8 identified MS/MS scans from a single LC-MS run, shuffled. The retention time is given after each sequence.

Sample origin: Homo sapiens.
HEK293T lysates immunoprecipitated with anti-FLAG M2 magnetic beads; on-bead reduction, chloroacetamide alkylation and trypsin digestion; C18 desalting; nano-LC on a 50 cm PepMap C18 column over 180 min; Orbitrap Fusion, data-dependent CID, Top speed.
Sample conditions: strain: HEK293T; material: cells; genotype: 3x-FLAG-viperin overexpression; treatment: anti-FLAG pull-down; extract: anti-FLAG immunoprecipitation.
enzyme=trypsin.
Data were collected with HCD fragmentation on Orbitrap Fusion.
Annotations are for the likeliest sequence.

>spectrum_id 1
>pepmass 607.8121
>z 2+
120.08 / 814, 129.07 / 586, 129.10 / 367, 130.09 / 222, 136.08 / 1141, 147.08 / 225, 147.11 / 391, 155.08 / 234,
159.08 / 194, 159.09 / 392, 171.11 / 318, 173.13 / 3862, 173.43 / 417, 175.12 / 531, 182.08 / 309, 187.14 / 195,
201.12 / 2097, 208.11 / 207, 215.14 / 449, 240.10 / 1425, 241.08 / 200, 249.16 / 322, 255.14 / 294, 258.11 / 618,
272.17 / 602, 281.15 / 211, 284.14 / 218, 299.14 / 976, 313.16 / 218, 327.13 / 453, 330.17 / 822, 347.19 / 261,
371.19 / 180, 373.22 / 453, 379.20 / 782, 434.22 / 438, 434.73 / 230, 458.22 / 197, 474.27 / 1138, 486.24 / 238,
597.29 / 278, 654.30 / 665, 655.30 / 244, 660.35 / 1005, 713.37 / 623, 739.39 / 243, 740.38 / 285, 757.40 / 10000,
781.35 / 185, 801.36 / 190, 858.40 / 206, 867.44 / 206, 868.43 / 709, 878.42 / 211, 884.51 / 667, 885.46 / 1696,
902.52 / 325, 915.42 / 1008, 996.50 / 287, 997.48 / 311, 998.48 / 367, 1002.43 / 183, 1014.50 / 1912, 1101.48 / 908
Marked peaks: y1+ (175.12); y2+ (272.17); y3+ (373.22); y4+ (474.27); y5+ (660.35); y6+ (757.40); y6++ (379.20); y7+ (885.46); y8+ (1014.50); b2+ (201.12); b3+ (330.17); b4+ (458.22); y2-NH3+ (255.14); y6-H2O+ (739.39); y7-H2O+ (867.44); y7-NH3+ (868.43); y7-H2O++ (434.22); y8-NH3+ (997.48); a2+ (173.13); int EQ-H2O (240.10); int EQ (258.11); int PWTT (486.24); immonium W (159.09); y8-NH3+ isotope (998.48)
Peptide call: SLEQPWTTPR [very high, 99%]
RT: 80.2 min

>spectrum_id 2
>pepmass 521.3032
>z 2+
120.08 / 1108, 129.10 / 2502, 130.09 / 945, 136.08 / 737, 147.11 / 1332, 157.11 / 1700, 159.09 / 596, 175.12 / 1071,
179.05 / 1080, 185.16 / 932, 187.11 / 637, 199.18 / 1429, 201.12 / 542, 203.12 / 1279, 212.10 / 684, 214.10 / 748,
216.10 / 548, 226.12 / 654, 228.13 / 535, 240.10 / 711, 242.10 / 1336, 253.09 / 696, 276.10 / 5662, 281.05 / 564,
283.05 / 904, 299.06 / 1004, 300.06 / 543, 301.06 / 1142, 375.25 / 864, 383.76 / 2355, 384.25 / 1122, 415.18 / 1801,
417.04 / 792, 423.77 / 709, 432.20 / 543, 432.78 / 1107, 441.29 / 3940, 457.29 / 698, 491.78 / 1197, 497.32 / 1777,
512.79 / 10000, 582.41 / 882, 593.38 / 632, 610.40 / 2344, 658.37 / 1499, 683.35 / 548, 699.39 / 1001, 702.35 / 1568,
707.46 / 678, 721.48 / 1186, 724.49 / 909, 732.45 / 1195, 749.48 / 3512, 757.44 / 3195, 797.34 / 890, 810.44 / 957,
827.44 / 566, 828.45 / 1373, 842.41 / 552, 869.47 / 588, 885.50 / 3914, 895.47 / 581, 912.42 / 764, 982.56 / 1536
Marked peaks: y1+ (179.05); y2+ (276.10); y3+ (432.20); y5+ (658.37); y6+ (757.44); y7+ (885.50); b4+ (497.32); b5+ (610.40); b6++ (383.76); y3-NH3+ (415.18); b5-NH3+ (593.38); b6-NH3+ (749.48); b6-NH3++ (375.25); b7-NH3++ (423.77); a5+ (582.41); prec-NH3++ (512.79); int QV (228.13)
Peptide call: RQVLIRPC(+57.02) [very high, 99%]
RT: 48.9 min

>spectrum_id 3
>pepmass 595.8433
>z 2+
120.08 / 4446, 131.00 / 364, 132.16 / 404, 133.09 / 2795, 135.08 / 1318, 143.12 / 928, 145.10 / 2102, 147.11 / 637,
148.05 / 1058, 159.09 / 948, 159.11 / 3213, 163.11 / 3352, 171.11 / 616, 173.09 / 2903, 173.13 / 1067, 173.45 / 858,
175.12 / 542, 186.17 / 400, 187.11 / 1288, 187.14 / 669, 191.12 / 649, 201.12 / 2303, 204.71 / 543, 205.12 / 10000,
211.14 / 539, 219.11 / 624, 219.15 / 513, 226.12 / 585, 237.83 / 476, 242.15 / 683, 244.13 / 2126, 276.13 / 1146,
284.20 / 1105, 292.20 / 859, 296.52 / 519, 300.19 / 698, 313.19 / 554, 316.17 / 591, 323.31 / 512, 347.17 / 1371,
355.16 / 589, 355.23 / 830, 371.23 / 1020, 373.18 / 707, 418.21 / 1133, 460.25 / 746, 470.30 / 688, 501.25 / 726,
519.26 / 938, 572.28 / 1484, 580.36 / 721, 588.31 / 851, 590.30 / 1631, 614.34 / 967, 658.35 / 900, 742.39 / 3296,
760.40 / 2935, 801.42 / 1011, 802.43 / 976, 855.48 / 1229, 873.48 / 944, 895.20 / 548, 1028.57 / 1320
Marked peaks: y2+ (205.12); b2+ (173.09); b3+ (244.13); b5+ (519.26); b6+ (590.30); b8+ (760.40); b9+ (873.48); y2-H2O+ (187.11); y3-H2O+ (300.19); y5-H2O+ (470.30); b3-H2O+ (226.12); b4-H2O+ (373.18); b5-H2O+ (501.25); b6-H2O+ (572.28); b8-H2O+ (742.39); b9-H2O+ (855.48); a2+ (145.10); int LG-CO (143.12); int LG (171.11); int LS-CO (173.13); int AF-CO (191.12); int LS (201.12); int AF (219.11); int ALG (242.15); int FQ (276.13); int LGL (284.20); int QAL (313.19); int AFQ (347.17); int GLLS (371.23); int AAFQ (418.21); int FQAL (460.25); immonium F (120.08)
Peptide call: TAAFQALGLLSV [very high, 99%]
RT: 144.5 min

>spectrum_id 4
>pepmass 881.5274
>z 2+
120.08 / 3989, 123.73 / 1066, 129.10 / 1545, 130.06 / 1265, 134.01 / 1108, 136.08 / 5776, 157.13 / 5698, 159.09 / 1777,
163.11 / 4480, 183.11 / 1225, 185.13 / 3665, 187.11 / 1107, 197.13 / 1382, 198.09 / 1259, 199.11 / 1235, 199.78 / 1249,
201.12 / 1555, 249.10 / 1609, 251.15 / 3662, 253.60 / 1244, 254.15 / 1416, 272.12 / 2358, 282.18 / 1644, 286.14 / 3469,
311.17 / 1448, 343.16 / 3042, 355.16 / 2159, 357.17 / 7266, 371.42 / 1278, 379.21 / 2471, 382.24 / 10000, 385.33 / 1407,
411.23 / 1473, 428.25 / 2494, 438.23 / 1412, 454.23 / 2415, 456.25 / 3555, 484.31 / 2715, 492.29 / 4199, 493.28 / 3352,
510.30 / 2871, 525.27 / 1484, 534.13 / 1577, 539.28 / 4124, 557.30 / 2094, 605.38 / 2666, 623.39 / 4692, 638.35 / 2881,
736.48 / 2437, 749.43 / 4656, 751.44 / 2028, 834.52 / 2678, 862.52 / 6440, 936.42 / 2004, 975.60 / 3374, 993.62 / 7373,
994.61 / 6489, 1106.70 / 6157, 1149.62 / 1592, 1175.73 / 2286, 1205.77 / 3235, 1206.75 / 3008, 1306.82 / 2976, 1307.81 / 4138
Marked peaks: y3+ (382.24); y4+ (510.30); y5+ (623.39); y6+ (736.48); y9+ (993.62); y10+ (1106.70); y11+ (1205.77); y12+ (1306.82); b2+ (185.13); b4+ (357.17); b5+ (456.25); b6+ (557.30); y4-H2O+ (492.29); y4-NH3+ (493.28); y9-H2O+ (975.60); b5-H2O+ (438.23); b6-H2O+ (539.28); b7-H2O+ (638.35); b8-H2O+ (751.44); a2+ (157.13); a5+ (428.25); int VT-H2O (183.11); int VT (201.12); int HL (251.15); int GDV (272.12); int LGD (286.14); int LQH (379.21)
Peptide call: ALGDVTVLGSLLLQHLL [very high, 99%]
RT: 151.7 min

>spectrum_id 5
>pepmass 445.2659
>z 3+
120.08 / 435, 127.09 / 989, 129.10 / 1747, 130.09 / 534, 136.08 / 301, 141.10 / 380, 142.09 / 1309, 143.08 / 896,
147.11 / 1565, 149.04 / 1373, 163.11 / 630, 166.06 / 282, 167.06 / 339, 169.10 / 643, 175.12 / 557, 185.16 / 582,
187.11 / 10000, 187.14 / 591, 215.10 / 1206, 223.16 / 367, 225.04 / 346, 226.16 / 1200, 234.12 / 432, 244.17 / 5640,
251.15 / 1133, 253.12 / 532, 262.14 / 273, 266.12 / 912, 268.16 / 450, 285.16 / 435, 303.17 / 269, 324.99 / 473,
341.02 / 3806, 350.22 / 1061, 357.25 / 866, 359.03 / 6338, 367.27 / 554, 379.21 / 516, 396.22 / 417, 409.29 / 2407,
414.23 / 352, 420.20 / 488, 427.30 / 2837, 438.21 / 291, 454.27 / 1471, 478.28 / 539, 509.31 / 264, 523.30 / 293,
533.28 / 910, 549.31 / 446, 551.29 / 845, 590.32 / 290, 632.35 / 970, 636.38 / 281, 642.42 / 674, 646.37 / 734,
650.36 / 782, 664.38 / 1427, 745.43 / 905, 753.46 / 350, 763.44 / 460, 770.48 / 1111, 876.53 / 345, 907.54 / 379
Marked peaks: y1+ (147.11); y2+ (244.17); y3+ (357.25); y6+ (642.42); y7+ (770.48); y8+ (907.54); y8++ (454.27); b2+ (215.10); y1-H2O+ (129.10); y1-NH3+ (130.09); y2-H2O+ (226.16); y7-NH3+ (753.46); a2+ (187.11); int VLH (350.22); int LHQ (379.21); int QATI (414.23); int HQAT (438.21); int VLHQ (478.28)
Peptide call: DVVLHQATILPK [very high, 99%]
RT: 80.6 min

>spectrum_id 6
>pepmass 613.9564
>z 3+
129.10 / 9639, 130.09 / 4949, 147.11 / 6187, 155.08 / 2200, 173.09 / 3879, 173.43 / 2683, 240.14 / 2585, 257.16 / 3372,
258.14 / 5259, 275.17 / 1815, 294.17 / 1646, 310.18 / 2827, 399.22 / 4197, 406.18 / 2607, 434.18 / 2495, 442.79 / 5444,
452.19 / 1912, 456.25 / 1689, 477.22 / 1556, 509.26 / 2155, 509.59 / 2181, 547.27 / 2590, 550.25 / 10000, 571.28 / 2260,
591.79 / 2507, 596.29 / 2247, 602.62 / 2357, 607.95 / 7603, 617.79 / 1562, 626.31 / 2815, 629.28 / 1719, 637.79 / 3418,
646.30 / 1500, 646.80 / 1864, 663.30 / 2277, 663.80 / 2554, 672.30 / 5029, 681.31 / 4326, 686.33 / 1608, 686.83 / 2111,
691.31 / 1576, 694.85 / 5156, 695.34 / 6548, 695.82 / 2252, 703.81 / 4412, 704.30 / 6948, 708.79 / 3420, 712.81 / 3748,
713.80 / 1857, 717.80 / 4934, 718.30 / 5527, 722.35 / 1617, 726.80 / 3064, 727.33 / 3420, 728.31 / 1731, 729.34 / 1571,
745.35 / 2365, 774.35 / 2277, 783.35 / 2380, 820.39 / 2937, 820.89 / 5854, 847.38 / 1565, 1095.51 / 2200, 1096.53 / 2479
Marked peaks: y1+ (147.11); y2+ (275.17); y6+ (722.35); y9+ (1095.51); y10++ (626.31); y11++ (694.85); y14++ (820.39); y14+++ (547.27); b5+ (452.19); b7+ (745.35); b12++ (646.80); b13++ (726.80); b14++ (783.35); b15++ (847.38); y1-H2O+ (129.10); y1-NH3+ (130.09); y2-H2O+ (257.16); y2-NH3+ (258.14); y10-NH3++ (617.79); y11-NH3++ (686.33); b5-H2O+ (434.18); b7-H2O+ (727.33); b7-NH3+ (728.31); b9-H2O++ (477.22); b12-H2O++ (637.79); b13-H2O++ (717.80); b13-NH3++ (718.30); b14-H2O++ (774.35); a2+ (173.09); prec-H2O+++ (607.95); int HR (294.17); y11-NH3++ isotope (686.83)
Peptide call: EAGGHHRPEFSSC(+57.02)LQK [very high, 99%]
RT: 41.6 min

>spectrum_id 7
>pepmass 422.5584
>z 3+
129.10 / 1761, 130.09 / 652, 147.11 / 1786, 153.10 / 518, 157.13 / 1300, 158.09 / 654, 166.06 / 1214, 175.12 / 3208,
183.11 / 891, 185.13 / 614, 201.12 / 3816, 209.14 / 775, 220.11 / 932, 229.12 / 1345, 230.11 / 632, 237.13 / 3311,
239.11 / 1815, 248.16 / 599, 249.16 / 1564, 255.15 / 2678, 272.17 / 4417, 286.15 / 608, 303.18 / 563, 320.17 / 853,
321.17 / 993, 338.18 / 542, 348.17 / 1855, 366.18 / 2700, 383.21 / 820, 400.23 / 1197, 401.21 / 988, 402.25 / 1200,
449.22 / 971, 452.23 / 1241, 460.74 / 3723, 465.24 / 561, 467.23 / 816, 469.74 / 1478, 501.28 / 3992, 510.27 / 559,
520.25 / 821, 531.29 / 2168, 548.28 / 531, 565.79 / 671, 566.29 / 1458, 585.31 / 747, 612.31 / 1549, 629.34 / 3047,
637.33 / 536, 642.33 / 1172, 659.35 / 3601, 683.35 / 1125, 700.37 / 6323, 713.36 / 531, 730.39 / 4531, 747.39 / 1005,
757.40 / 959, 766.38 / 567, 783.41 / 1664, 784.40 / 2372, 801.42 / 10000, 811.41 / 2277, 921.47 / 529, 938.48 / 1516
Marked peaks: y1+ (175.12); y2+ (272.17); y3+ (400.23); y4+ (501.28); y5+ (629.34); y6+ (700.37); y7+ (801.42); y8+ (938.48); y8++ (469.74); b2+ (229.12); b4+ (465.24); b5+ (566.29); b6+ (637.33); y1-NH3+ (158.09); y2-NH3+ (255.15); y5-NH3+ (612.31); y6-NH3+ (683.35); y7-H2O+ (783.41); y7-NH3+ (784.40); y8-NH3+ (921.47); y8-H2O++ (460.74); y9-H2O++ (510.27); b5-H2O+ (548.28); b7-H2O+ (747.39); a2+ (201.12); int VH-CO (209.14); int QT (230.11); int VH (237.13); int HT (239.11); int VHT-H2O (320.17); int VHT (338.18); int EVH-H2O (348.17); int EVH (366.18); int EVHT (467.23)
Peptide call: VEVHTAQTQPR [very high, 99%]
RT: 34.6 min

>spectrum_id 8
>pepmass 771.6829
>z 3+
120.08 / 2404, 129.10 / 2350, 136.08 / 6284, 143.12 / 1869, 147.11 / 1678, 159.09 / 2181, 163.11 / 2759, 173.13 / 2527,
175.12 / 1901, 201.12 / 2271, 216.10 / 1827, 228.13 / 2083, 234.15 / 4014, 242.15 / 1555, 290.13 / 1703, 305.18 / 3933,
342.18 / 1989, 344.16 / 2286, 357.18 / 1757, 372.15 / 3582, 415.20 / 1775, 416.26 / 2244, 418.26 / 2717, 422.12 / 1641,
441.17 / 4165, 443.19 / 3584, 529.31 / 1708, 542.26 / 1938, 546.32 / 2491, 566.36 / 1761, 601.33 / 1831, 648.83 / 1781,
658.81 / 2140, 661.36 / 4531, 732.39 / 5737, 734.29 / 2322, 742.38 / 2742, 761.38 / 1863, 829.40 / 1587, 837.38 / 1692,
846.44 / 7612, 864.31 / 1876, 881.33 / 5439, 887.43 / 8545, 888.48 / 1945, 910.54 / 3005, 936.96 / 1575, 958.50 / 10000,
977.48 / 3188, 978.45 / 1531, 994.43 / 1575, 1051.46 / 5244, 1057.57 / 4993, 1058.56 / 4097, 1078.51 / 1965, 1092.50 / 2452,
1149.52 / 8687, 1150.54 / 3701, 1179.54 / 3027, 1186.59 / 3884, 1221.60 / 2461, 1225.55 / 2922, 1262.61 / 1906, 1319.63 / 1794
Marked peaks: y1+ (147.11); y2+ (234.15); y3+ (305.18); y4+ (418.26); y5+ (546.32); y6+ (661.36); y7+ (732.39); y8+ (846.44); y9+ (977.48); y10+ (1092.50); y11+ (1149.52); y12+ (1262.61); y13+ (1319.63); b2+ (201.12); b6+ (734.29); b7+ (881.33); b8+ (994.43); y1-H2O+ (129.10); y5-NH3+ (529.31); y8-NH3+ (829.40); b4-NH3+ (443.19); b7-NH3+ (864.31); a2+ (173.13); int GLG (228.13); int DQL (357.18); int C(+57.02)NM(+15.99) (422.12)
Peptide call: ISQMC(+57.02)NM(+15.99)LGLGDMNADQLASK [high, 85%] or ISQM(+15.99)C(+57.02)NMLGLGDMNADQLASK [very low, 15%]
RT: 112.6 min